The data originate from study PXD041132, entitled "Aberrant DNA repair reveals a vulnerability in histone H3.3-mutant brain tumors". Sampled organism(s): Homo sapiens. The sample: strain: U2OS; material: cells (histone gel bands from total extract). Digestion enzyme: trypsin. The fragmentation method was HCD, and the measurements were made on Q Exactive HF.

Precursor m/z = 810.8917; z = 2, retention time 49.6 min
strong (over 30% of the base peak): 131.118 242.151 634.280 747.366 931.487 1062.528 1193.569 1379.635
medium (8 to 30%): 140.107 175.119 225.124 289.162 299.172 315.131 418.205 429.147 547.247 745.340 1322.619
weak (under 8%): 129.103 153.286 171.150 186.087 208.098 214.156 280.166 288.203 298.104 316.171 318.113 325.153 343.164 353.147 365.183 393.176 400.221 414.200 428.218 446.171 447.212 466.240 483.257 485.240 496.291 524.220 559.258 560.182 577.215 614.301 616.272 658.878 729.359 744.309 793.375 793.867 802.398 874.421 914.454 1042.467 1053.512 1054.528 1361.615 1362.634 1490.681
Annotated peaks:
| m/z | ion |
|---|---|
| 175.119 | y1 |
| 186.087 | internal-QG |
| 214.156 | a2 |
| 225.124 | b2-NH3 |
| 242.151 | b2 |
| 289.162 | y2 |
| 299.172 | b3 |
| 315.131 | internal-QGE |
| 316.171 | internal-MK(+56.03) |
| 318.113 | internal-GEM |
| 365.183 | y6-H2O++ |
| 400.221 | a4 |
| 418.205 | y3 |
| 428.218 | b4 |
| 446.171 | internal-QGEM |
| 447.212 | internal-MMK(+56.03) |
| 547.247 | y4 |
| 559.258 | b5 |
| 616.272 | y5-H2O |
| 634.280 | y5 |
| 729.359 | y6-H2O |
| 745.340 | y12-H2O++ |
| 747.366 | y6 |
| 874.421 | b7 |
| 914.454 | y7-NH3 |
| 931.487 | y7 |
| 1062.528 | y8 |
| 1193.569 | y9 |
| 1322.619 | y10 |
| 1361.615 | y11-H2O |
| 1379.635 | y11 |
Possible identities:
1. LQGEMMK(+56.03)LSEENR (confidence 90%)
Elemental formula: C66H113N19O24S2 | Monoisotopic mass: 1619.7647 Da | Mass error: +2.5 ppm | Intensity explained: 74% | Bonds covered: 11 of 12 | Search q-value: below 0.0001 | Protein: Vesicle-associated membrane protein-associated protein A (VAPA, Q9P0L0) | Order not fixed by the main ion series: L1-Q2